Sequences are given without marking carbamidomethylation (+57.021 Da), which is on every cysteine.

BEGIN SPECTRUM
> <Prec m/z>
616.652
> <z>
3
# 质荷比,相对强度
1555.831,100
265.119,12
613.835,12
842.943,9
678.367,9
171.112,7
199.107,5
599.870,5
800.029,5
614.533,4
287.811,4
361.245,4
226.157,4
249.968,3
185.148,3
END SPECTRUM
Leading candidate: YESLELCRPVLQQGR (highly likely)
PTMs: only the fixed ones; Elemental formula: C79H130N24O25S; Theoretical neutral mass: 1846.9360 Da; Share of listed intensity explained: 76%; Bond coverage: 4 of 14; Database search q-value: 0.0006; Source protein: Clathrin heavy chain 1 (CLTC, Q00610); Residues: 430-444; Protein's organism: Homo sapiens
Peak labels: 1555.831: y13, 265.119: a2, 613.835: y10 2+, 842.943: y14 2+, 678.367: y11 2+

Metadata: The sample was prepared from Homo sapiens. FFPE kidney sections on PEN slides, deparaffinized; glomeruli laser-microdissected; proteins extracted by heating at 98°C in Tris/zwittergent, reduced with TCEP, alkylated with iodoacetamide, digested with trypsin/LysC; label-free LC-MS/MS on Q Exactive. Sample details: material: kidney glomeruli (laser-microdissected, FFPE biopsy); clinical group: minimal change disease. Cleaved with trypsin. Instrument | Q Exactive.